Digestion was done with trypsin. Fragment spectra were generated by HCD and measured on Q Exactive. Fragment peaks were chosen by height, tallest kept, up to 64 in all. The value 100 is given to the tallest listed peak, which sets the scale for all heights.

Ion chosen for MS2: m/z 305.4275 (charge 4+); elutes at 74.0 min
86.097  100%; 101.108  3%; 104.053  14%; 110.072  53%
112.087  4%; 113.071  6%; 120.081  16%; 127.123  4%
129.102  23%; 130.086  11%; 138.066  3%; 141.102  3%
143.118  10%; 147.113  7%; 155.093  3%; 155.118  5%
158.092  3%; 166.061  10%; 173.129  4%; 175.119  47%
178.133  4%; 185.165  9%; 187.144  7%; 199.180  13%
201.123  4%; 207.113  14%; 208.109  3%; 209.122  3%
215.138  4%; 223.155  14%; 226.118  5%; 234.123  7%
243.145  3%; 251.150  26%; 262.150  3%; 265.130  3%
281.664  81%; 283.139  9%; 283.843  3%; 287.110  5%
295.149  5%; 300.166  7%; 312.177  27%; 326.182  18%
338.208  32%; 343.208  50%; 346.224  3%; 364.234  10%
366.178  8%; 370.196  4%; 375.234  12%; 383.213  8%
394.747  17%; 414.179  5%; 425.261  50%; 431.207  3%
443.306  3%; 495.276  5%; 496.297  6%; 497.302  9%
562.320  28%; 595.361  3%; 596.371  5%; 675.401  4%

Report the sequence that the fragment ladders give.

Charge 4+ and m/z 305.4275 put the neutral mass of the precursor at 1217.681 Da.

For the y series, read from the C-terminus and start from water plus a proton (19.018):
y1 175.119: +156.101 = R
y2 312.177: +137.058 = H
y3 425.261: +113.084 = L/I
y4 562.320: +137.059 = H
y5 675.401: +113.081 = L/I
Beyond the last y ion, up to the whole peptide (MH+): 543.29 = a gap, left open

Here is the b series, read from the N-terminus and starting from a proton (1.007):
b2 243.145: +242.138 = a mass that would fit E + L/I, or K + N
b3 300.166: +57.021 = G
b4 431.207: +131.041 = M

Across the two ladders, b 431.207 to the complement of y 675.401: 113.09 = L/I

Together the steps give <gap 242.138>GMLLHLHR, with each open stretch written as its mass. L = Leu or Ile.

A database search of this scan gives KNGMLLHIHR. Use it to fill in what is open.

Gap 242.138 -> KN (242.138)
The whole peptide comes to 1217.682 Da, against 1217.681 measured.

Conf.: very high, 99%
Interpreted peaks: imm L/I 86.10 | a1 101.11 | imm M 104.05 | imm H 110.07 | imm R-NH3 112.09 | b2-H2O²⁺ 113.07 | y1-NH3 158.09 | y1 175.12 | LH-CO internal 223.16 | b2-NH3 226.12 | b2 243.15 | LH internal 251.15 | y4²⁺ 281.66 | b3-NH3 283.14 | y2-NH3 295.15 | b3 300.17 | y2 312.18 | y5²⁺ 338.21 | LLH internal 364.23 | y6²⁺ 394.75 | b4-NH3 414.18 | y3 425.26 | b4 431.21 | MLLH internal 495.28 | y4 562.32 | y5 675.40